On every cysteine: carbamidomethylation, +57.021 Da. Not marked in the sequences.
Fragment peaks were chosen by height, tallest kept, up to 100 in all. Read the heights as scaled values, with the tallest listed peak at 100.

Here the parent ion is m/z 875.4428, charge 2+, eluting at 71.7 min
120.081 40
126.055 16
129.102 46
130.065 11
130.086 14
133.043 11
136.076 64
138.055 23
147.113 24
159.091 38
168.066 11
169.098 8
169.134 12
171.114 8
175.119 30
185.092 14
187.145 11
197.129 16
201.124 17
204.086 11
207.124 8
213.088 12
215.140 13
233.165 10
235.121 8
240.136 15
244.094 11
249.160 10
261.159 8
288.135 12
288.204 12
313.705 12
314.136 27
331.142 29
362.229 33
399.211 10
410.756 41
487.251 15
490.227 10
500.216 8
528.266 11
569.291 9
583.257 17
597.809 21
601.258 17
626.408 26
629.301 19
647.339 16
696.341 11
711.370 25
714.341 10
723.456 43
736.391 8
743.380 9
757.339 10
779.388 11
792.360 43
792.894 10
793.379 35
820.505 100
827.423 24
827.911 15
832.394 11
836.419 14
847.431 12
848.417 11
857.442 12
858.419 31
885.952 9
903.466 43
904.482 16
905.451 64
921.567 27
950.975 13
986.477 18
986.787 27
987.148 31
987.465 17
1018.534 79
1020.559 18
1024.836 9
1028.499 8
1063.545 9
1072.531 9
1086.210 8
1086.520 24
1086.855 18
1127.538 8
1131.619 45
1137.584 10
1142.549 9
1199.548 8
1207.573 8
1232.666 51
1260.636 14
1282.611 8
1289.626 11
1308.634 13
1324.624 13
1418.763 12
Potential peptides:
1. ETTWTIILYTEHSR 0.99
Mods: none; Formula: C79H120N20O25; Calculated monoisotopic mass: 1748.8733 Da; Precursor error: -1.3 ppm; Explained intensity: 27%; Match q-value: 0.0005; Residues the ladder does not order: E1-W4, T10-E11, H12-S13
Labelled peaks:
m/z 136.076: immonium Y
m/z 159.091: immonium W
m/z 175.119: y1
m/z 213.088: b2-H2O
m/z 314.136: b3-H2O
m/z 399.211: y3
m/z 500.216: b4-H2O
m/z 601.258: b5-H2O
m/z 629.301: y5
m/z 714.341: b6-H2O
m/z 779.388: b13-H2O(2+)
m/z 792.360: y6
m/z 905.451: y7
m/z 1018.534: y8
m/z 1131.619: y9
m/z 1232.666: y10

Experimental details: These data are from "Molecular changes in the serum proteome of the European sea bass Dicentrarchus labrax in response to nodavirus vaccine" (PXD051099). The sample analysed here came from Dicentrarchus labrax. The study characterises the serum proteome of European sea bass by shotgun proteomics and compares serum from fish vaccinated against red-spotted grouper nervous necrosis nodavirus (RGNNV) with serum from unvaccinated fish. Recorded for this sample: material: blood serum. Proteolysis: trypsin. Spectrometer: Orbitrap Exploris 480.